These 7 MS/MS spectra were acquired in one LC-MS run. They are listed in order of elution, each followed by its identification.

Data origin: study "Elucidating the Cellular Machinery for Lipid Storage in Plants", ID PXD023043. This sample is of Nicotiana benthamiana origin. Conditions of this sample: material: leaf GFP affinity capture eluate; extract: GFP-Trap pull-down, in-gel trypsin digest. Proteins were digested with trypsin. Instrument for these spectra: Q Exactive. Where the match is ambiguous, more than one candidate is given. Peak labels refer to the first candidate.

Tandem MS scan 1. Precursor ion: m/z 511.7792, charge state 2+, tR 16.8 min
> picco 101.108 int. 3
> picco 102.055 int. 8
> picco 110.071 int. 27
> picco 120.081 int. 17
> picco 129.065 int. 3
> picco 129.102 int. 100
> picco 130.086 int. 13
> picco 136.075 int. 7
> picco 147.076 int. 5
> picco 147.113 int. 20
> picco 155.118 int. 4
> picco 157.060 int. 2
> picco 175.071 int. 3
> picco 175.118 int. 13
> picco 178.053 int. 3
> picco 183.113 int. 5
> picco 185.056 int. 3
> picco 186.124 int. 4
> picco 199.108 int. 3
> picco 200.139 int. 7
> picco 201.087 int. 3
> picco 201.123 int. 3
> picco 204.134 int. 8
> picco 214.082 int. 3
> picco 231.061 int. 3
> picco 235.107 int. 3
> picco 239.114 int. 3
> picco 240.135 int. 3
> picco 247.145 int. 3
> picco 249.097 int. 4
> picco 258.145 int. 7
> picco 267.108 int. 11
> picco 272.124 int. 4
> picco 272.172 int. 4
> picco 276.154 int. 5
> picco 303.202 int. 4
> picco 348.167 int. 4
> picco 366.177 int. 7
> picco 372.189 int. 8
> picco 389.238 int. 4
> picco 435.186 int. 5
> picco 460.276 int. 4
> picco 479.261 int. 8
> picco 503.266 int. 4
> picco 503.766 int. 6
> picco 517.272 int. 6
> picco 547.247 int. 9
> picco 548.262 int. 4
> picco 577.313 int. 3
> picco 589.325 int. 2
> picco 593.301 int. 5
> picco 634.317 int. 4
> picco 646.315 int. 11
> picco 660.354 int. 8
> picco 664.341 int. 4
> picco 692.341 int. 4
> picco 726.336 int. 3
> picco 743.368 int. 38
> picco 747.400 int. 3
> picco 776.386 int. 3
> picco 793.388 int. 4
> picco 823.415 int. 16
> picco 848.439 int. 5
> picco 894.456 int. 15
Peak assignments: 101.108 a1; 102.055 E immonium; 129.102 y1-H2O; 130.086 y1-NH3; 136.075 Y immonium; 147.113 y1; 183.113 b2-NH3; 200.139 b2; 258.145 y2-H2O; 272.124 int(AEA); 276.154 y2; 389.238 y3; 435.186 int(AYAE); 460.276 y4; 503.266 p-NH3 2+; 634.317 b6; 660.354 y6; 747.400 b7; 823.415 y7; 894.456 y8
Match: KAYAEALEK
Estimated confidence: 0.99
Modified residues: none | Precursor error: -0.6 ppm | Measured neutral mass: 1021.544 Da

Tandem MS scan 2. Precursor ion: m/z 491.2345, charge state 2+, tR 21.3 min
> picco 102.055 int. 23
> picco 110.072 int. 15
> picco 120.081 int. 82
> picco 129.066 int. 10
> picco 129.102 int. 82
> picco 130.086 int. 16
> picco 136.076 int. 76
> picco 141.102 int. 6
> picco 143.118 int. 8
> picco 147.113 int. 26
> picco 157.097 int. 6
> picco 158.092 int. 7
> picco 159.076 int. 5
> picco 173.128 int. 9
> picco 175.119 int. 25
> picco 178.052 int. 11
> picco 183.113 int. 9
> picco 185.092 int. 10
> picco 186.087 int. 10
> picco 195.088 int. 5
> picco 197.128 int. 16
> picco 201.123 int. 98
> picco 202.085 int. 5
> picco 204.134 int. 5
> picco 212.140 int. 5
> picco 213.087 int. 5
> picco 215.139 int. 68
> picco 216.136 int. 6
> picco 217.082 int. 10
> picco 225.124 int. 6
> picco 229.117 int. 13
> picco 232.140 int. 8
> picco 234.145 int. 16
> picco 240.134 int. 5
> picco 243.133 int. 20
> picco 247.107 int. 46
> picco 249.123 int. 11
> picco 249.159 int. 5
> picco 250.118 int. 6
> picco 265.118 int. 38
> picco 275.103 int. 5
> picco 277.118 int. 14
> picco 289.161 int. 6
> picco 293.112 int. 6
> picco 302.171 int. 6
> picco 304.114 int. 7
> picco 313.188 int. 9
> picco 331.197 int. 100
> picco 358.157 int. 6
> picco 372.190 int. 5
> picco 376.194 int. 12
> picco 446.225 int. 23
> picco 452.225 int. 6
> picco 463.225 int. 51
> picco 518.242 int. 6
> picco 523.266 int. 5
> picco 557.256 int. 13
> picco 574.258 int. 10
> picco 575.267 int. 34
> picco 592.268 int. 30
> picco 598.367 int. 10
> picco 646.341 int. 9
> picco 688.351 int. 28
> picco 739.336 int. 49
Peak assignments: 102.055 a1; 120.081 F immonium; 158.092 y1-NH3; 175.119 y1; 215.139 a2; 225.124 b2-H2O; 232.140 y2; 243.133 b2; 289.161 y3; 304.114 int(ESS); 372.190 b3-H2O; 376.194 y4; 463.225 y5; 574.258 y6-H2O; 592.268 y6; 739.336 y7
Match: EIFESSGGR
Estimated confidence: 0.99
Modified residues: none | Precursor error: -1.9 ppm | Measured neutral mass: 980.454 Da

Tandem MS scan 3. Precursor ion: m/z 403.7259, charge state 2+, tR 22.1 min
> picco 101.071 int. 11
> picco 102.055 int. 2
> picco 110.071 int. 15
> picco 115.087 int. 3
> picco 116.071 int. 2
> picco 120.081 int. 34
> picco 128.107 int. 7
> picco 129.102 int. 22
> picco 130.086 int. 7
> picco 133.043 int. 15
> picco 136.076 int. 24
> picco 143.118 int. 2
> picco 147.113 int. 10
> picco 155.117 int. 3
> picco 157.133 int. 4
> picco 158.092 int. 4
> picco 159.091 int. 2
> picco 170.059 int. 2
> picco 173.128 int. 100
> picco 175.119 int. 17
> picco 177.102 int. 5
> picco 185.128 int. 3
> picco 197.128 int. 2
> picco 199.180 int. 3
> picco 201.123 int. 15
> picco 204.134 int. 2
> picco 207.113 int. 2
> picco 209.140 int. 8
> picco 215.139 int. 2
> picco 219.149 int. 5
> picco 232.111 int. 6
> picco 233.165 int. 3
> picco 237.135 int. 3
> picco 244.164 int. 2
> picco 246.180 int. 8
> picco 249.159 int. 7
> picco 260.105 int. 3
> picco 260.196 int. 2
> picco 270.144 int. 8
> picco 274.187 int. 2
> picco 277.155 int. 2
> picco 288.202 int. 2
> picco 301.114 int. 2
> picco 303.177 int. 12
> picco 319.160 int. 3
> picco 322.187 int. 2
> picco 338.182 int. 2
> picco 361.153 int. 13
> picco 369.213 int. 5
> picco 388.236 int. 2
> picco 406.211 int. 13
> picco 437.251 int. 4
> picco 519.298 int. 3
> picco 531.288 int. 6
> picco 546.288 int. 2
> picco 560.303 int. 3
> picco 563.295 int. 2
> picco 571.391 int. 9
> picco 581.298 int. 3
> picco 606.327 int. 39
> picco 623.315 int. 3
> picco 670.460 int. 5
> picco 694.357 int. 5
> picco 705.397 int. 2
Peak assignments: 129.102 y1-H2O; 130.086 y1-NH3; 133.043 C(cam) immonium; 147.113 y1; 173.128 a2; 201.123 b2; 246.180 y2; 270.144 b3-H2O; 361.153 int(SLC[Carbamidomethyl]); 406.211 y3; 519.298 y4; 606.327 y5; 705.397 y6
Match: TVSLC[Carbamidomethyl]VK
Estimated confidence: 0.99
Modified residues: carbamidomethylation on C5 | Precursor error: +0.6 ppm | Measured neutral mass: 805.437 Da

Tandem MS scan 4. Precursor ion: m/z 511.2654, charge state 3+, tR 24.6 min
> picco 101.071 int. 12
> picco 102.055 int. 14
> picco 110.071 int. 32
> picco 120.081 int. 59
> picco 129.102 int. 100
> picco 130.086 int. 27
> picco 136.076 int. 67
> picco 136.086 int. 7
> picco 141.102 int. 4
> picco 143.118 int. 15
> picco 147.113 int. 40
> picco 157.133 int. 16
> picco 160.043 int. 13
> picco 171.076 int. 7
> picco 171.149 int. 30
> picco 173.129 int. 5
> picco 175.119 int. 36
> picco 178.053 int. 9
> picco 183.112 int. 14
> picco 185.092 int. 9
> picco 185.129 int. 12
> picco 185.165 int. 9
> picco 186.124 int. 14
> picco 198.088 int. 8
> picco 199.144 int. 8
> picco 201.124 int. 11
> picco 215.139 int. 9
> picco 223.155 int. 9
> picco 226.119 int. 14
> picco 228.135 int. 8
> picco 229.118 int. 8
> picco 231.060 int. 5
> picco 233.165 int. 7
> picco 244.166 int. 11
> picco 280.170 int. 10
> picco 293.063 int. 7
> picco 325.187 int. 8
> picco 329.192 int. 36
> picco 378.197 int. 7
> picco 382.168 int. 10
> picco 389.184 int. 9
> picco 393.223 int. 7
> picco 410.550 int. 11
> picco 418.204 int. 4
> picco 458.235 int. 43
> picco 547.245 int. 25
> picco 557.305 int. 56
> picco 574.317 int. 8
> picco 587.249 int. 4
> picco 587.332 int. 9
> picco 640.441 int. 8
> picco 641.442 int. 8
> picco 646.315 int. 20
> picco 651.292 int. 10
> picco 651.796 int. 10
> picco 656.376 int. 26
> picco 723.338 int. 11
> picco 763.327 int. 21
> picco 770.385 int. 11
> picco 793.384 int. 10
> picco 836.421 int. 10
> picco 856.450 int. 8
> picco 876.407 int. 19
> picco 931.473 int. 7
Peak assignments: 102.055 E immonium; 175.119 y1; 329.192 y3; 382.168 b7 2+; 458.235 y4; 557.305 y5; 656.376 y6; 763.327 b7; 876.407 b8
Match: LKM[Oxidation]DGSDIVVEGPR
Estimated confidence: 0.90
Modified residues: oxidation on M3 | Precursor error: +2.1 ppm | Measured neutral mass: 1530.774 Da
Likely also present: DDFVEQDR (2+, m/z 512.22): 231.060 b2; 418.204 y3; 547.245 y4; 646.315 y5; 793.384 y6

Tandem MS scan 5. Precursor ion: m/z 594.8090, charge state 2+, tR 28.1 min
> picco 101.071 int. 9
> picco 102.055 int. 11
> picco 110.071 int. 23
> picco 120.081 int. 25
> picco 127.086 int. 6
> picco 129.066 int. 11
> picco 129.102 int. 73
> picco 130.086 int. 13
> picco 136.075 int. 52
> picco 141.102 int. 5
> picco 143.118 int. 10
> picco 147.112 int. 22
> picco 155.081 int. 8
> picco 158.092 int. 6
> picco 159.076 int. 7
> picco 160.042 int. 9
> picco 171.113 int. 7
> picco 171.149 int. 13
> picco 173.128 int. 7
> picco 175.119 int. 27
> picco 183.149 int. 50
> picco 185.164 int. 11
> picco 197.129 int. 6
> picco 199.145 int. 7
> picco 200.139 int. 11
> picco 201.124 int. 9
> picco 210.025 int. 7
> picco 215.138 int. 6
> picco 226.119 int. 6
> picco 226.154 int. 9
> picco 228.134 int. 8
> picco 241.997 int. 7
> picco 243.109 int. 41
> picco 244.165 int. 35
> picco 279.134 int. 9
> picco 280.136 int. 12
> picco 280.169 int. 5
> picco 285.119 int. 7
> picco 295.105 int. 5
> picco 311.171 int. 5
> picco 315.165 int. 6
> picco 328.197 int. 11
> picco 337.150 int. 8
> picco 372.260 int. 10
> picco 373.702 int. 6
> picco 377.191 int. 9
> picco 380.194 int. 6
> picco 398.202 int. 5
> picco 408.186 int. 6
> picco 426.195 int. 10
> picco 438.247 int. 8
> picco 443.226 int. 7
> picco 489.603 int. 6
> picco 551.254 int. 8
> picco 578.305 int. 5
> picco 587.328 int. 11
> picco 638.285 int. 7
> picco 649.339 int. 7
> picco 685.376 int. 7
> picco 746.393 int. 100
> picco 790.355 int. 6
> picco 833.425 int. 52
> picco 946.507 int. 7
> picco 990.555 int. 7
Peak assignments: 101.071 a2; 120.081 F immonium; 129.066 b2; 158.092 y1-NH3; 175.119 y1; 243.109 b3; 315.165 int(NLS); 373.702 y7 2+; 426.195 b5-NH3; 443.226 b5; 578.305 y5; 649.339 y6; 746.393 y7; 833.425 y8; 946.507 y9
Match: AGNLSPAANFAR
Estimated confidence: 0.99
Modified residues: none | Precursor error: -1.1 ppm | Measured neutral mass: 1187.603 Da

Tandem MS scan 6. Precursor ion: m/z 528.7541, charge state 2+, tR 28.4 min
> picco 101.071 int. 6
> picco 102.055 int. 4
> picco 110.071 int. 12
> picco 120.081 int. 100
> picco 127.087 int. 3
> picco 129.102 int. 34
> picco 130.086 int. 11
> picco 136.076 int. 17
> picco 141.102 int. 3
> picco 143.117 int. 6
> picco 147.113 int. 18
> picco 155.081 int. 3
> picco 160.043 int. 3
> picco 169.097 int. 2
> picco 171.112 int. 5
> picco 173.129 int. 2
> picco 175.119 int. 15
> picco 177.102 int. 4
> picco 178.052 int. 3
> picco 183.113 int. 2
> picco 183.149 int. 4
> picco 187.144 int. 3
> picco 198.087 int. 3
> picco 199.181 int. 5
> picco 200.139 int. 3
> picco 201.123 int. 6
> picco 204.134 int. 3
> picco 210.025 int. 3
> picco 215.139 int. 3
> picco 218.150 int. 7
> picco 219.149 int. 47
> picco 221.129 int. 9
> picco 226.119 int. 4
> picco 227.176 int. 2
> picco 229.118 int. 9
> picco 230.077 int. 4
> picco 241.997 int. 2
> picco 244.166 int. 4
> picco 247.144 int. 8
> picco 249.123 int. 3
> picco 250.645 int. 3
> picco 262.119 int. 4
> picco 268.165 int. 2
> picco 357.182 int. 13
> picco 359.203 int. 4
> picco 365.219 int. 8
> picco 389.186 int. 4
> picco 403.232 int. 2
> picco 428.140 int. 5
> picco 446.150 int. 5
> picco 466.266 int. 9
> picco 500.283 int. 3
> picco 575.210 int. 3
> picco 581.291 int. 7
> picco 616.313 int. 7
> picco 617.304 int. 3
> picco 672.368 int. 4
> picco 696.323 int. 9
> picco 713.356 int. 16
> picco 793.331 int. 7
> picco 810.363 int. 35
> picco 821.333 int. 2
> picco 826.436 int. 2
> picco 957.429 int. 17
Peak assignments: 120.081 F immonium; 129.102 y1-H2O; 130.086 y1-NH3; 147.113 y1; 200.139 y2-H2O; 201.123 y2-NH3; 218.150 y2; 219.149 a2; 221.129 int(TF-CO); 230.077 int(ND); 247.144 b2; 249.123 int(TF); 262.119 int(FN); 365.219 y3; 446.150 int(NDDT); 466.266 y4; 581.291 y5; 696.323 y6; 793.331 y7-NH3; 810.363 y7; 957.429 y8
Match: VFNDDTFAK
Estimated confidence: 0.99
Modified residues: none | Precursor error: +1.2 ppm | Measured neutral mass: 1055.494 Da

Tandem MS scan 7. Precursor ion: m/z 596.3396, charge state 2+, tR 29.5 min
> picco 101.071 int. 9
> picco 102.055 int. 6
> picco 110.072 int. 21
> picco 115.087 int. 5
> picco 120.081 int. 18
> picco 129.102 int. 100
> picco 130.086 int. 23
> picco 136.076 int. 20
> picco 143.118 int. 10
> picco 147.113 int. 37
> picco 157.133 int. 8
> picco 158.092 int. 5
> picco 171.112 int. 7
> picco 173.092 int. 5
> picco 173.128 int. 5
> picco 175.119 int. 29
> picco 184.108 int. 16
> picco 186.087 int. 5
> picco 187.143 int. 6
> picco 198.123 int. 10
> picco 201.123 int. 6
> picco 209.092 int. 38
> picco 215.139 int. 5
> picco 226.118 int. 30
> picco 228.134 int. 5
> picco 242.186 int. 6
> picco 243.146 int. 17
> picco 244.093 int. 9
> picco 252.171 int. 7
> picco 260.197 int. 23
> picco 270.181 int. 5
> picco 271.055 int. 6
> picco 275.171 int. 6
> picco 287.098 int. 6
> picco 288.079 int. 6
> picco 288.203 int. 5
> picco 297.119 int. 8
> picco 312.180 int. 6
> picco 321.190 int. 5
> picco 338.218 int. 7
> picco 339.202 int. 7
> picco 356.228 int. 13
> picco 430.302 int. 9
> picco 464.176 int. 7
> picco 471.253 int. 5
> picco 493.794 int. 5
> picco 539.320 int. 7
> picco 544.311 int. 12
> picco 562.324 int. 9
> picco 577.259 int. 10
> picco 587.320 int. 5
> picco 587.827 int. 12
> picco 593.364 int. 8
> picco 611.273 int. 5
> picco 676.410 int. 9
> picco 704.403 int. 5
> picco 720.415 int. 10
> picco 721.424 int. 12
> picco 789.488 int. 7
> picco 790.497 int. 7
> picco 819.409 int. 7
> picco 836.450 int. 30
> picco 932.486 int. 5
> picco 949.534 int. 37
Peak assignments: 101.071 Q immonium; 129.102 y1-H2O; 130.086 y1-NH3; 136.076 Y immonium; 147.113 y1; 226.118 b2-NH3; 242.186 y2-H2O; 243.146 b2; 260.197 y2; 338.218 b3-H2O; 339.202 b3-NH3; 356.228 b3; 430.302 y4; 464.176 int(DQYG); 471.253 b4; 539.320 y9 2+; 587.827 p-NH3 2+; 593.364 y5; 704.403 y6-NH3; 721.424 y6; 836.450 y7; 932.486 b8; 949.534 y8
Match: NKLDQYGILK
Estimated confidence: 0.99
Modified residues: none | Precursor error: -1.1 ppm | Measured neutral mass: 1190.665 Da